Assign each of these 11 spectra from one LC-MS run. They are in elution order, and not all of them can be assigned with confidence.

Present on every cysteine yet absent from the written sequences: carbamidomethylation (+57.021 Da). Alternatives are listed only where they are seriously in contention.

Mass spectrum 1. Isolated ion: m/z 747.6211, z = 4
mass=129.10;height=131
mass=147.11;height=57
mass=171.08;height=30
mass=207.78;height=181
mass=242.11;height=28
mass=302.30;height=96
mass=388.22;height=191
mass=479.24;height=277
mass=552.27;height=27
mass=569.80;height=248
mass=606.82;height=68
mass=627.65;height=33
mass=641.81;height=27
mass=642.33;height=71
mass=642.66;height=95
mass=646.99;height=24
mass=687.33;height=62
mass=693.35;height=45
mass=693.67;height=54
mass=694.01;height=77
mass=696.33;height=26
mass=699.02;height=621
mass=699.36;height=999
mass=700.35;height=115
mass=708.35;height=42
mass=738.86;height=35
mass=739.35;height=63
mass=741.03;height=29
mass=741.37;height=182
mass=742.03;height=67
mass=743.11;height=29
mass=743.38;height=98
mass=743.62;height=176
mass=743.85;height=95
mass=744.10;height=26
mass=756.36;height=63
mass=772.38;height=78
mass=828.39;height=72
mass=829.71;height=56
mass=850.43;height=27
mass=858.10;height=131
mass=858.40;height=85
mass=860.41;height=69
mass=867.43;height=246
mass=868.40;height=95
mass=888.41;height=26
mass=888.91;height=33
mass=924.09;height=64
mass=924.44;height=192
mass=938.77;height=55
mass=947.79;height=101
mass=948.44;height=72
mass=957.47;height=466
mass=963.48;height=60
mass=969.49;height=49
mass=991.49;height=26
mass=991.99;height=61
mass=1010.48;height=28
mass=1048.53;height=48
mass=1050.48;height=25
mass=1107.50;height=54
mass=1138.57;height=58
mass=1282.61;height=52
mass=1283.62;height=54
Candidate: GPAGERGSP(ox)GPAGPKGSP(ox)GEAGRP(ox)GEAGLP(ox)GAK
Match probability: 0.20
Alternative assignments: GP(ox)AGERGSPGPAGPKGSP(ox)GEAGRP(ox)GEAGLP(ox)GAK (0.10); none of these (0.70)
Localization is not certain.
Neutral mass: 2986.455 Da
Peak annotations under the best match: {"129.10": "y1-H2O", "147.11": "y1", "242.11": "int. P(ox)GA", "388.22": "y4", "606.82": "y13++", "627.65": "y20+++", "687.33": "b23+++", "738.86": "b17++", "741.37": "y8-NH3", "743.11": "precursor-H2O++++", "756.36": "y16++", "828.39": "y18++", "829.71": "b28+++", "867.43": "b29+++", "888.41": "b20++", "888.91": "b20++ isotope", "924.09": "b31+++", "947.79": "b32+++", "969.49": "y21++", "1050.48": "b12", "1107.50": "b13", "1138.57": "y25++"}

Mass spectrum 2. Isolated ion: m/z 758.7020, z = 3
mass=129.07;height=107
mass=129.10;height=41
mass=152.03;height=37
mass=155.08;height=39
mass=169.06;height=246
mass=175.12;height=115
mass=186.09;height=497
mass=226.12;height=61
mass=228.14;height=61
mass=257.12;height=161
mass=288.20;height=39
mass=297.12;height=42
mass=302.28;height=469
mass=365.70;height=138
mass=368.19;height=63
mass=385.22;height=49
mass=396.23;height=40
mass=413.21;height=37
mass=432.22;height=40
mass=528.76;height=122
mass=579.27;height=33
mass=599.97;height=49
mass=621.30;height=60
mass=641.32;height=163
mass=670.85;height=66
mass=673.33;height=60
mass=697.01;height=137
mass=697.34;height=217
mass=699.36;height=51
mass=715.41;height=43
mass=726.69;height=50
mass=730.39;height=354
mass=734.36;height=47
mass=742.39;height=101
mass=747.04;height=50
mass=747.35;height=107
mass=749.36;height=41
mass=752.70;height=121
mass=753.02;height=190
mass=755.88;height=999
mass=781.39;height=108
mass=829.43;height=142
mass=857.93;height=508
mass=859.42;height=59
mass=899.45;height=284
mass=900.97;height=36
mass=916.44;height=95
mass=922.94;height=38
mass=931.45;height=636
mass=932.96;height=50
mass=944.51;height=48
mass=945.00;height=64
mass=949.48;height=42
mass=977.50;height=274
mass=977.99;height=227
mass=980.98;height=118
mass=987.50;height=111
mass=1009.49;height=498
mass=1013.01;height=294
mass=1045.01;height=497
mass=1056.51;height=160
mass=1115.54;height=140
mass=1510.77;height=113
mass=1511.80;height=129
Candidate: GQAGVM(ox)GFP(ox)GPKGAAGEP(ox)GKAGER
Match probability: 0.75
Alternative assignments: none of these (0.25)
Neutral mass: 2273.084 Da
Peak annotations: {"129.07": "int. AG", "155.08": "int. GP", "169.06": "b2-NH3", "175.12": "y1", "186.09": "b2", "257.12": "b3", "297.12": "b4-NH3", "365.70": "y7++", "385.22": "a5", "396.23": "int. P(ox)GPK", "413.21": "b5", "432.22": "y4", "670.85": "y14++", "673.33": "y21+++", "697.01": "y22+++", "699.36": "y15++", "730.39": "y7", "752.70": "precursor-H2O+++", "753.02": "precursor-NH3+++", "755.88": "y16++", "829.43": "y17++", "857.93": "y18++", "859.42": "y8", "899.45": "y19-CH4SO++", "916.44": "y9", "922.94": "y19-NH3++", "931.45": "y19++", "980.98": "y20++", "987.50": "y10", "1009.49": "y21++", "1013.01": "y22-CH4SO++", "1045.01": "y22++", "1115.54": "y12", "1510.77": "y16"}

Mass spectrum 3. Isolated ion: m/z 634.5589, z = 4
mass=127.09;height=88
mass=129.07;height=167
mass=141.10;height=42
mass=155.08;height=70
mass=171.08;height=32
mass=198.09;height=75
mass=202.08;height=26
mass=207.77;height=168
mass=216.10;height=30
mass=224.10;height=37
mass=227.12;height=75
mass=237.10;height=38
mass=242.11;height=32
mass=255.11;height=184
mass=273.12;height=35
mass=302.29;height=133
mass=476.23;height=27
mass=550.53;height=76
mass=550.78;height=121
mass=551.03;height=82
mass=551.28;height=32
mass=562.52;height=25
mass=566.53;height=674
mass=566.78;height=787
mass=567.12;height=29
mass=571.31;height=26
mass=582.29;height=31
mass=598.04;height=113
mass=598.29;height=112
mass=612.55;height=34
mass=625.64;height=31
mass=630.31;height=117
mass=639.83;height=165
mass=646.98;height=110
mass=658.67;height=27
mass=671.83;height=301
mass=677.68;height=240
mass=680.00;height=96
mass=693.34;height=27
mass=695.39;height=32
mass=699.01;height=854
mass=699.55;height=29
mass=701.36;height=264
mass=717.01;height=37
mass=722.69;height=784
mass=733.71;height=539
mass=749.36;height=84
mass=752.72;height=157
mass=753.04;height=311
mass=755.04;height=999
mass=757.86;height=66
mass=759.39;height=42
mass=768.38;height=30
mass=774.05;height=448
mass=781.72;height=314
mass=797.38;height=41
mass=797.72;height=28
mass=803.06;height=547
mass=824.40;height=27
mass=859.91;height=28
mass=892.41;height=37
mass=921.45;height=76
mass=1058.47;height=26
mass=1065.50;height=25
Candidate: GASGPAGVRGPNGDAGRP(ox)GEP(ox)GLM(ox)GPR
Match probability: 0.60
Alternative assignments: GASGPAGVRGPNGDAGRP(ox)GEP(ox)GLMGP(ox)R (0.05); none of these (0.35)
Localization is not certain.
Neutral mass: 2534.206 Da
Peak annotations under the best match: {"127.09": "int. GP-CO", "129.07": "b2", "155.08": "int. GP", "171.08": "int. P(ox)G", "198.09": "b3-H2O", "216.10": "b3", "224.10": "int. SGP-H2O", "242.11": "int. SGP", "255.11": "b4-H2O", "273.12": "b4", "476.23": "y4", "630.31": "precursor-NH3++++", "639.83": "y13-CH4SO++", "646.98": "y19+++", "671.83": "y13++", "680.00": "y20+++", "695.39": "y7-CH4SO", "699.01": "y21+++", "722.69": "y22+++", "755.04": "y23+++", "757.86": "y15++", "759.39": "y7", "774.05": "y24+++", "803.06": "y25+++", "824.40": "b19++"}

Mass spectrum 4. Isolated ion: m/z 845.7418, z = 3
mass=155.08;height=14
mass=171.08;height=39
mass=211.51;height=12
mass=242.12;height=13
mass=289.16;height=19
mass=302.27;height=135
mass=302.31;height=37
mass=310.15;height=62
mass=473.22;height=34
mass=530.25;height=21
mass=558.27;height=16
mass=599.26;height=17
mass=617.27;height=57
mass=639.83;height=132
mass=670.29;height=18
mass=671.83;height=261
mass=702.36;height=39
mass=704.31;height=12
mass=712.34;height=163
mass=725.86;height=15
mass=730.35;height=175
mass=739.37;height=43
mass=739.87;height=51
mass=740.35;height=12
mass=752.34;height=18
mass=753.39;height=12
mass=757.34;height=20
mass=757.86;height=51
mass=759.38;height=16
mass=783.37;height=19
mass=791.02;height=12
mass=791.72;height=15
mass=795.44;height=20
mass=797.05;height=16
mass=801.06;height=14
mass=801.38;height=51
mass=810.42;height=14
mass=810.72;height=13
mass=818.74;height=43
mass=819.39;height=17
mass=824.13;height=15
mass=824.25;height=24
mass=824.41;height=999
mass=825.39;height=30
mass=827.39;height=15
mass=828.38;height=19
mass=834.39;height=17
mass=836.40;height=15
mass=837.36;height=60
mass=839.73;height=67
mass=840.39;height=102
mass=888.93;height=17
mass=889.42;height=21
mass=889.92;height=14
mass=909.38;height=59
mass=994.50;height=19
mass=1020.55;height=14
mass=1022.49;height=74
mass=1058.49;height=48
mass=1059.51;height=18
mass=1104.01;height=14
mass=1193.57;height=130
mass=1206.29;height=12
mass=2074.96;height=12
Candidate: GASGPAGVRGPNGDAGRP(ox)GEP(ox)GLM(ox)GPR
Match probability: 0.35
Alternative assignments: none of these (0.65)
Neutral mass: 2534.204 Da
Peak annotations: {"155.08": "int. GP", "171.08": "int. P(ox)G", "639.83": "y13-CH4SO++", "671.83": "y13++", "730.35": "b17-H2O++", "739.37": "b17++", "739.87": "b17++ isotope", "753.39": "b9", "757.86": "y15++", "759.38": "y7", "810.42": "b10", "824.41": "b19++", "839.73": "precursor-H2O+++", "888.93": "b20++", "889.42": "b20++ isotope", "994.50": "y10-CH4SO", "1058.49": "y10", "1104.01": "b24++", "1193.57": "b14"}

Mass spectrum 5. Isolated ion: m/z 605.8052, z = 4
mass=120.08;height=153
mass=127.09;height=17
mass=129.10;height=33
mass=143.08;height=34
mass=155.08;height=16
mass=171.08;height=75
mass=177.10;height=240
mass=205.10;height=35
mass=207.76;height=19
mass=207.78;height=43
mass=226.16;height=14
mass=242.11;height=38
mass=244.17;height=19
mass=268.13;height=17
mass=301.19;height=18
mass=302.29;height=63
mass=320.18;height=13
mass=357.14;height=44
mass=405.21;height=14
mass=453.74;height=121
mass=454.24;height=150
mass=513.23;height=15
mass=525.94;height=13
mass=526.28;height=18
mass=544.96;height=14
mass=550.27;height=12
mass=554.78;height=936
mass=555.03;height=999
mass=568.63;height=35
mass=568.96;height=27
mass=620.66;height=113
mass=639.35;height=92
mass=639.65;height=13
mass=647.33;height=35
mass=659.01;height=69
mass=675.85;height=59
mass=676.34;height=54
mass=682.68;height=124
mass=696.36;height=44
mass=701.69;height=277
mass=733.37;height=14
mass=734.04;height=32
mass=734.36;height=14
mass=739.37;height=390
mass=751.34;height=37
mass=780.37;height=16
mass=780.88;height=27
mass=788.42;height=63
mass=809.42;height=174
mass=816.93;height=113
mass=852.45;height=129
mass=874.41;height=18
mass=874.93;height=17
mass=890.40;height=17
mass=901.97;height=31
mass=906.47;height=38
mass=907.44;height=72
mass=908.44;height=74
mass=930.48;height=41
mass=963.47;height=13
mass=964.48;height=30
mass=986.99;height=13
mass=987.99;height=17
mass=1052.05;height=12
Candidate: GFP(ox)GADGVAGPKGPAGERGSP(ox)GPAGPK
Match probability: 0.70
Alternative assignments: none of these (0.30)
Neutral mass: 2419.192 Da
Peak annotations: {"120.08": "imm(F)", "127.09": "int. GP-CO", "129.10": "y1-H2O", "143.08": "int. P(ox)G-CO", "155.08": "int. GP", "171.08": "int. P(ox)G", "177.10": "a2", "205.10": "b2", "226.16": "y2-H2O", "242.11": "int. P(ox)GA", "244.17": "y2", "268.13": "int. P(ox)GP", "301.19": "y3", "320.18": "y7++", "357.14": "int. P(ox)GAD", "513.23": "int. P(ox)GADGV", "525.94": "y17+++", "526.28": "y17+++ isotope", "544.96": "y18+++", "554.78": "y12-NH3++", "568.63": "y19+++", "620.66": "y21+++", "639.35": "y7", "647.33": "y14++", "659.01": "y22+++", "675.85": "y15++", "682.68": "y23+++", "701.69": "y24+++", "739.37": "y25+++", "788.42": "y17++", "816.93": "y18++", "852.45": "y19++", "901.97": "y20++", "930.48": "y21++", "987.99": "y22++", "1052.05": "y24++"}

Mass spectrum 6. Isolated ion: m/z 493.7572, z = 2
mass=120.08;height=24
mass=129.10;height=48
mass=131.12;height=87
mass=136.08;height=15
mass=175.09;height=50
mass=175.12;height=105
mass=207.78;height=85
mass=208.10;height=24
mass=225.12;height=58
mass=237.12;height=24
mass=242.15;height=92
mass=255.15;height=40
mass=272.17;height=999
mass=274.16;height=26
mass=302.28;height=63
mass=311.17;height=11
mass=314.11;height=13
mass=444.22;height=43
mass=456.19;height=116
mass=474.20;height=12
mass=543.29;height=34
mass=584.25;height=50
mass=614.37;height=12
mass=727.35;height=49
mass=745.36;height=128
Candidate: IQW(ox)VGDPR
Match probability: 0.75
Alternative assignments: none of these (0.25)
Neutral mass: 985.500 Da
Peak annotations: {"175.12": "y1", "225.12": "b2-NH3", "242.15": "b2", "255.15": "y2-NH3", "272.17": "y2", "444.22": "b3", "474.20": "int. W(ox)VGD", "543.29": "b4", "727.35": "y6-H2O", "745.36": "y6"}

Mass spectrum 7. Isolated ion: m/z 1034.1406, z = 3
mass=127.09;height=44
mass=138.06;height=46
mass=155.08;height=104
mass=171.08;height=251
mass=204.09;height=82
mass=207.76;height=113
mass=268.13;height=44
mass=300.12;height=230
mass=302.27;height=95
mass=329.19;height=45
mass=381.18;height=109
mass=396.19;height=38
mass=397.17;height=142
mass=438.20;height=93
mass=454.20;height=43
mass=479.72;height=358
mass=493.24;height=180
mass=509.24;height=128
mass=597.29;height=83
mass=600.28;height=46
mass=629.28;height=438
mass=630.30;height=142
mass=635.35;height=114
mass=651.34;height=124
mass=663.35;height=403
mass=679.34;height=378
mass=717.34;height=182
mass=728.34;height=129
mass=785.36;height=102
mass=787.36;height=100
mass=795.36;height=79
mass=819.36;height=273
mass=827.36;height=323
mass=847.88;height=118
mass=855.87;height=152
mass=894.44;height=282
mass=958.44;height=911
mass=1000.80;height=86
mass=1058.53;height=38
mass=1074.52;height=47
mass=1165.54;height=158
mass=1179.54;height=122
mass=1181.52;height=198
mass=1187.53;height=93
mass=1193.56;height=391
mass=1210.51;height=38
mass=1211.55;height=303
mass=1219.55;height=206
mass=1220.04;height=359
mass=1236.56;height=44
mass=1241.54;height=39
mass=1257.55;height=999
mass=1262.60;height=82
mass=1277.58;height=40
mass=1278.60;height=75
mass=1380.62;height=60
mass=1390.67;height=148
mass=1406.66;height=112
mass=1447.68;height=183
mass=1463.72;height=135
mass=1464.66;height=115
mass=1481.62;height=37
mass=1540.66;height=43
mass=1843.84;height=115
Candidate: GLP(ox)GPP(ox)GAP(ox)GPQGFQGPPGEP(ox)GEP(ox)GASGP(ox)MGPR
Match probability: 0.20
Alternative assignments: GLP(ox)GPPGAP(ox)GPQGFQGP(ox)PGEP(ox)GEP(ox)GASGPM(ox)GPR (0.05); none of these (0.75)
Localization is not certain.
Neutral mass: 3099.400 Da
Peak annotations under the best match: {"127.09": "int. GP-CO", "155.08": "int. GP", "171.08": "int. P(ox)G", "268.13": "int. P(ox)GP", "300.12": "int. GEP(ox)", "329.19": "y3", "381.18": "int. P(ox)GPP(ox)", "396.19": "int. P(ox)GPQ", "397.17": "int. PGEP(ox)", "438.20": "int. P(ox)GPP(ox)G", "454.20": "int. PGEP(ox)G", "479.72": "y10++", "600.28": "int. P(ox)GPQGF", "629.28": "y13++", "630.30": "y6", "651.34": "a8", "679.34": "b8", "717.34": "y7", "819.36": "y17++", "847.88": "y18++", "958.44": "y10", "1074.52": "b12", "1211.55": "y25++", "1257.55": "y13", "1278.60": "b14", "1380.62": "y29++", "1406.66": "b15", "1540.66": "y16", "1843.84": "b20"}

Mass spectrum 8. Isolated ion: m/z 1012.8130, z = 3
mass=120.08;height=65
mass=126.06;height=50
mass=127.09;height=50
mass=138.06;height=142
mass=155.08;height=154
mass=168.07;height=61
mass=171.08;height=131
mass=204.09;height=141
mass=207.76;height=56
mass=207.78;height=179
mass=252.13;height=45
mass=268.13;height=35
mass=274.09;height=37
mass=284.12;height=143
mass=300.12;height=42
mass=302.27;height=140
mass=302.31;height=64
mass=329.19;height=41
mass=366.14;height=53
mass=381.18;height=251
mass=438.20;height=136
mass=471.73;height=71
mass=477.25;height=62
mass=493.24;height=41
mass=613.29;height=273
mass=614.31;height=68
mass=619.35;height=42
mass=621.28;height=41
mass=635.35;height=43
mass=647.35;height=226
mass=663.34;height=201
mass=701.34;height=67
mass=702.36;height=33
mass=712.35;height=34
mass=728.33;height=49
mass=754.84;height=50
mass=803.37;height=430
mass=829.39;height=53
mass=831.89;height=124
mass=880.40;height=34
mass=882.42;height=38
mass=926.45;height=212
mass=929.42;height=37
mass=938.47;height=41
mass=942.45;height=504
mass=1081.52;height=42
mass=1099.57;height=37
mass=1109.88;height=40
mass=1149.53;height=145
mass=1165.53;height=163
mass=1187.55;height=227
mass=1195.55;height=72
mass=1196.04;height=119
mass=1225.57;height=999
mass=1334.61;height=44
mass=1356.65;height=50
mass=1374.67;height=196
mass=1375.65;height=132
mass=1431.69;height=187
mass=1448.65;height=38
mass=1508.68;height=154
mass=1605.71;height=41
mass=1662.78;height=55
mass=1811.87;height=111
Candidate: GLPGPPGAP(ox)GPQGFQGPPGEPGEP(ox)GASGPMGPR
Match probability: 0.10
Alternative assignments: GLP(ox)GPPGAPGPQGFQGPPGEPGEP(ox)GASGPMGPR (0.10); GLPGPP(ox)GAPGPQGFQGPPGEPGEP(ox)GASGPMGPR (0.10); none of these (0.70)
Localization is not certain.
Neutral mass: 3035.417 Da
Peak annotations under the best match: {"120.08": "imm(F)", "127.09": "int. PG-CO", "155.08": "int. PG", "171.08": "int. P(ox)G", "252.13": "int. PGP", "268.13": "int. P(ox)GP", "284.12": "int. PGE", "300.12": "int. GEP(ox)", "329.19": "y3", "381.18": "int. PPGE", "438.20": "int. PGEPG", "471.73": "y10++", "493.24": "int. PPGAP(ox)G", "613.29": "y13++", "614.31": "y6", "619.35": "a8", "647.35": "b8", "701.34": "y7", "754.84": "y16++", "803.37": "y17++", "829.39": "y9", "831.89": "y18++", "942.45": "y10", "1099.57": "b13", "1195.55": "y25++", "1196.04": "y25++ isotope", "1225.57": "y13", "1356.65": "y29++", "1374.67": "b15", "1431.69": "b16", "1508.68": "y16", "1605.71": "y17", "1662.78": "y18", "1811.87": "b20"}

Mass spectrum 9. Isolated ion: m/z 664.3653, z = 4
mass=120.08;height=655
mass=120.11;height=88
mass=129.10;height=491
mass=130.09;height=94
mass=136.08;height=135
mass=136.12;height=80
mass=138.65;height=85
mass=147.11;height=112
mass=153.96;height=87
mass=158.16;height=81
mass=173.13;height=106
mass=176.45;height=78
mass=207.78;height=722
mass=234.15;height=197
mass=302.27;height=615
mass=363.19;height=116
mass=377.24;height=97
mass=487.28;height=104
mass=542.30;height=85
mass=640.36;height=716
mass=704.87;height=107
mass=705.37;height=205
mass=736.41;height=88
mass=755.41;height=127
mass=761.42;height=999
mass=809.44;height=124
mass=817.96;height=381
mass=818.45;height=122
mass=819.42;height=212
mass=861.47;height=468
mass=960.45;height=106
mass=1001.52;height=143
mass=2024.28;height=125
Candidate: LRM(ox)PTFGLSLLEPRPAAPEVVESK picked at isotope +1
Match probability: 0.60
Alternative assignments: LRMP(ox)TFGLSLLEPRPAAPEVVESK picked at isotope +1 (0.25)
Localization is not certain.
Protein match: Periaxin (PRX, Q9BXM0); Position in protein: 391-414; Neutral mass: 2653.432 Da (M+1 peak)
Peak annotations under the best match: {"120.08": "imm(F)", "129.10": "y1-H2O", "130.09": "y1-NH3", "147.11": "y1", "234.15": "y2", "363.19": "y3", "640.36": "y12++", "704.87": "y13++", "705.37": "y13++ isotope", "736.41": "b13++", "761.42": "y14++", "809.44": "y15-NH3++", "817.96": "y15++", "819.42": "b7", "861.47": "y16++", "1001.52": "b9-H2O"}

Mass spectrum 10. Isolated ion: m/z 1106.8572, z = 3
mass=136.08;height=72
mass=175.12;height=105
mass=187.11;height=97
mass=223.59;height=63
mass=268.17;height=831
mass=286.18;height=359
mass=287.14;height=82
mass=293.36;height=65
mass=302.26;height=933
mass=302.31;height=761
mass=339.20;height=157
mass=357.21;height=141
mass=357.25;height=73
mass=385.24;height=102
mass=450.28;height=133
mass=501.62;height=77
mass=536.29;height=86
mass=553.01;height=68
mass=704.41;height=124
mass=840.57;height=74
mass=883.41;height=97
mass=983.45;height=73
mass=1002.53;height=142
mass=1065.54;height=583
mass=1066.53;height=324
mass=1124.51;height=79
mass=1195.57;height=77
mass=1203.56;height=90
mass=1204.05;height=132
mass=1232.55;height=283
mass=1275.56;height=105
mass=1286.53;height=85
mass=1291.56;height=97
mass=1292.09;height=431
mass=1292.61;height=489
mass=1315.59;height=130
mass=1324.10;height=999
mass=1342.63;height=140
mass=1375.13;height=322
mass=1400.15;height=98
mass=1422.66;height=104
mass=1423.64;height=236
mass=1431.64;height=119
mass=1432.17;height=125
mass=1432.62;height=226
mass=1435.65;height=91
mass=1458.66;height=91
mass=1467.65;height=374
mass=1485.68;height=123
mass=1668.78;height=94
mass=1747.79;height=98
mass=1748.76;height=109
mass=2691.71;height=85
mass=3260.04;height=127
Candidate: VSVVANTPSGPVEAFDFDEYQ(deam)PEM(ox)LEKFR
Match probability: 0.35
Alternative assignments: VSVVAN(deam)TPSGPVEAFDFDEYQPEM(ox)LEKFR (0.05); none of these (0.60)
Localization is not certain.
Neutral mass: 3317.550 Da
Peak annotations under the best match: {"136.08": "imm(Y)", "175.12": "y1", "187.11": "b2", "268.17": "b3-H2O", "286.18": "b3", "287.14": "int. ANT", "357.21": "int. SVVA", "357.25": "a4", "385.24": "b4", "450.28": "y3", "1065.54": "y8", "1204.05": "y19++", "1232.55": "y20++", "1315.59": "y22-H2O++", "1375.13": "y23++", "1423.64": "y24-NH3++", "1432.17": "y24++", "1435.65": "y25-CH4SO++", "1458.66": "y25-H2O++", "1467.65": "y25++", "1748.76": "y13"}

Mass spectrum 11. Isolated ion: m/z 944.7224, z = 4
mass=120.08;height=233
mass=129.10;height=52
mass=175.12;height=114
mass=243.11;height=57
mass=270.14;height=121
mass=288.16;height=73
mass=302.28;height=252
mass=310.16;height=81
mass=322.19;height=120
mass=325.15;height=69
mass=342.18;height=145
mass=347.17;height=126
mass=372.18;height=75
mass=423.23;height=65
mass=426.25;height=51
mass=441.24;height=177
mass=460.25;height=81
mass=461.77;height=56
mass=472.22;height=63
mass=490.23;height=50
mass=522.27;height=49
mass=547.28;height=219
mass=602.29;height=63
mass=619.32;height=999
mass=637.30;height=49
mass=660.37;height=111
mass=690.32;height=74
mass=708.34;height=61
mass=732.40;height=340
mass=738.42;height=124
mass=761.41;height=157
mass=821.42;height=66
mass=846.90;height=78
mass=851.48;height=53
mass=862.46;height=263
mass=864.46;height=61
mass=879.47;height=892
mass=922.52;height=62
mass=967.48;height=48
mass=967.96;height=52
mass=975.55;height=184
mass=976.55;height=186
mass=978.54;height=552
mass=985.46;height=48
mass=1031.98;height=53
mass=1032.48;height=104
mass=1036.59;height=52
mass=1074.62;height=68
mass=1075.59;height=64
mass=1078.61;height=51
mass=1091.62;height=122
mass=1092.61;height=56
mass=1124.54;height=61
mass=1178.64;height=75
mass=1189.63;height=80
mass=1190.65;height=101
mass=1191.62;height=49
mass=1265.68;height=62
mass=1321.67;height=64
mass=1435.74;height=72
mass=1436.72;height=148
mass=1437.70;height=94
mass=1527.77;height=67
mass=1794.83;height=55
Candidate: SSIMAFAIGN(deam)KGADQAELEEIAFDSSLVFIPAEFR picked at isotope +1
Match probability: 0.70
Alternative assignments: SSIMAFAIGNKGADQ(deam)AELEEIAFDSSLVFIPAEFR picked at isotope +1 (0.20)
Protein match: Collagen alpha-3(VI) chain (COL6A3, P12111); Position in protein: 575-609; Neutral mass: 3774.860 Da (M+1 peak)
Peak annotations under the best match: {"120.08": "imm(F)", "175.12": "y1", "270.14": "b3-H2O", "288.16": "b3", "310.16": "y5++", "322.19": "y2", "372.18": "int. ELE", "472.22": "b5-H2O", "490.23": "b5", "522.27": "y4", "602.29": "y5-NH3", "619.32": "y5", "637.30": "b6", "690.32": "b7-H2O", "708.34": "b7", "732.40": "y6", "821.42": "b8", "846.90": "b17++", "879.47": "y7", "967.96": "b19++", "978.54": "y8", "1032.48": "b20++", "1091.62": "y9", "1124.54": "b22++", "1178.64": "y10", "1265.68": "y11", "1527.77": "y13"}

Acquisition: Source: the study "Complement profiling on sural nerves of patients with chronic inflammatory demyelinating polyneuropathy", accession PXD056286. The sample was obtained from Homo sapiens. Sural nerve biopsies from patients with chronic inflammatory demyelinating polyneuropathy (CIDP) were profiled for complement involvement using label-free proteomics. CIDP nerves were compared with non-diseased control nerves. Nerve lysed in 5% SDS Tris buffer with sonication, reduced with TCEP, alkylated with IAA, S-Trap trypsin digestion. 1 µg peptides on nanoLC C18 120 min gradient, Q Exactive HF, DDA. The digesting enzyme was trypsin. Which instrument and fragmentation? Q Exactive HF and HCD.